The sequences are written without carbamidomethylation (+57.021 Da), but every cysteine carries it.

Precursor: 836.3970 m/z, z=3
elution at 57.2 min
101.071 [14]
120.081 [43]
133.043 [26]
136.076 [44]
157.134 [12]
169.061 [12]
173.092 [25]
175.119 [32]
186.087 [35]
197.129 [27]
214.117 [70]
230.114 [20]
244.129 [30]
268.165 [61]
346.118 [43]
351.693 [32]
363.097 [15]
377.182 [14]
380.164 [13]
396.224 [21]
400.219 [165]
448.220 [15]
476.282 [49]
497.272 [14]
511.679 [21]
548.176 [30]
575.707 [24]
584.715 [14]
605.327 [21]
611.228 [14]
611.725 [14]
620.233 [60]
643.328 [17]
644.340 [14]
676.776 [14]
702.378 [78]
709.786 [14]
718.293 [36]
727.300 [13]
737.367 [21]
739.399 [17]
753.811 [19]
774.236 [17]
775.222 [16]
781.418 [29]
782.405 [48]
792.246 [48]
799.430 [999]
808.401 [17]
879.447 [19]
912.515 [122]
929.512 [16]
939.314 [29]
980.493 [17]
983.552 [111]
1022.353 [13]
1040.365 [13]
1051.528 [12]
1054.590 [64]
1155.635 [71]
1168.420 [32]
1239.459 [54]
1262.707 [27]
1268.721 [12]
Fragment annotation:
y1	175.119
y4	476.282
y5	605.327
y6	702.378
y6++	351.693
y7	799.430
y7++	400.219
y8	912.515
y9	983.552
y10	1054.590
y11	1155.635
y12	1268.721
b2	186.087
b3	346.118
b5	548.176
b7	792.246
b8	939.314
b9	1040.365
b10	1168.420
b11	1239.459
y7-H2O	781.418
y7-NH3	782.405
b2-NH3	169.061
b7-H2O	774.236
b7-NH3	775.222
b9-H2O	1022.353
TA internal	173.092
TQ internal	230.114
TAA internal	244.129
CSD internal	363.097
FTQ internal	377.182
FTQA internal	448.220
immonium Q	101.071
immonium F	120.081
immonium C(cam)	133.043
Interpretation: ANCSDN(+0.98)EFTQALTAAIPPESLTR
How sure: fairly confident, 95%
Modifications: deamidation on N6
Formula: C105H167N29O40S
Calculated mass: 2506.1646 Da
Mass error: +1.8 ppm
Bonds covered: 17 of 22
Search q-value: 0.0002
Organism: Homo sapiens
Order taken from the database: A1-N2, S4-D5, N6-E7, S20-T22

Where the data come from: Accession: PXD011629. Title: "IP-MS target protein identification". The protease used was trypsin. Fragmentation = HCD.